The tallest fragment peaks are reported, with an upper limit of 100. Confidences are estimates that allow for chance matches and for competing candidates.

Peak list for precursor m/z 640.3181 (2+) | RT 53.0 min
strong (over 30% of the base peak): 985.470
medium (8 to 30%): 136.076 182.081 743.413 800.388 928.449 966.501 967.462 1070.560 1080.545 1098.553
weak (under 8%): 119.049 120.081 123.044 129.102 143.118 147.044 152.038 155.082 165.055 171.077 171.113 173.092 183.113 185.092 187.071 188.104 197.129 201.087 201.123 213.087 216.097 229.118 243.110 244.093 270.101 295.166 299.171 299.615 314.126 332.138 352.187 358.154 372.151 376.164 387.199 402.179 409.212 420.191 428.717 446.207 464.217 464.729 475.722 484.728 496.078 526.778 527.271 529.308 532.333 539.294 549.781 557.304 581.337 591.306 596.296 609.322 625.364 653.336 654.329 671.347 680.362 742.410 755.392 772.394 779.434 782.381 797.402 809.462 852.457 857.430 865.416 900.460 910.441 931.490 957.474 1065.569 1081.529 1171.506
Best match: ETRGINEQGLY, probability 99%
PTMs: none
Bond coverage: 7 of 10
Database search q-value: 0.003
Labelled peaks:
y1	182.081
y2	295.166
y3	352.187
b3	387.199
b5	557.304
b6	671.347
b7	800.388
b8	928.449
b8^2+	464.729
b9	985.470
b10	1098.553
b10^2+	549.781
b2-H2O	213.087
b5-H2O	539.294
b6-H2O	653.336
b7-H2O	782.381
b8-H2O	910.441
b9-H2O	967.462
b9-NH3^2+	484.728
b10-H2O	1080.545
b10-NH3	1081.529
a5	529.308
a7	772.394
a8	900.460
a9	957.474
a10	1070.560
int GI-CO	143.118
int GI	171.113
int NE-CO	216.097
int NE	244.093
int QGL	299.171
int NEQ	372.151
immonium Y	136.076

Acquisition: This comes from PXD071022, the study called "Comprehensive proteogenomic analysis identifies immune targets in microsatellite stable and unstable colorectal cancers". The sample was taken from Homo sapiens. Conditions of this sample: material: primary tumor tissue (colon); clinical group: colorectal adenocarcinoma; extract: HLA class I peptides (W6/32 immunoprecipitation). The workflow contained no protease digestion step. Note that the instrument was Orbitrap Ascend.